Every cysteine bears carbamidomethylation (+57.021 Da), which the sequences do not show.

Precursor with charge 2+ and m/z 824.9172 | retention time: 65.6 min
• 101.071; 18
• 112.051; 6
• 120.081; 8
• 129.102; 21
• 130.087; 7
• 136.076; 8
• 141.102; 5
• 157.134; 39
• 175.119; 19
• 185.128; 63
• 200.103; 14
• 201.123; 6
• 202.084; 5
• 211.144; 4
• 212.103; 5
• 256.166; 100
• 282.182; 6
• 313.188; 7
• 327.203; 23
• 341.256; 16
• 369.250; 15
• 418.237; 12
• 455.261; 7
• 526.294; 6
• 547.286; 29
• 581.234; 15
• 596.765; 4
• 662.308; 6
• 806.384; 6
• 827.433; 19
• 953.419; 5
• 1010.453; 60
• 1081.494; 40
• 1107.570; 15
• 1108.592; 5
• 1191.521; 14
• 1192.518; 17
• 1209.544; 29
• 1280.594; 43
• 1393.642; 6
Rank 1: ALAIAQAGQYDEAATR, near certain
PTMs: none | Chemical formula: C70H113N21O25 | Precursor mass error: -1.1 ppm | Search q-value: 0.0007
Fragment annotation: 256.166 b3, 185.128 b2, 1010.453 y9, 1280.594 y12, 1081.494 y10, 157.134 a2, 547.286 y5, 1209.544 y11, 175.119 y1, 101.071 imm(Q), 1192.518 y11-NH3, 341.256 a4, 369.250 b4, 200.103 int(AQ), 1191.521 y11-H2O, 418.237 y4, 136.076 imm(Y), 313.188 int(IAQ), 662.308 y6, 953.419 y8, 596.765 y11-NH3²⁺

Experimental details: The sample originates from Chlorella vulgaris. Recorded for this sample: material: whole cells; treatment: spark discharge; extract: pellet; time: directly processed. The protein sample was treated with trypsin for digestion. Precursors were fragmented using HCD; instrument: Q Exactive.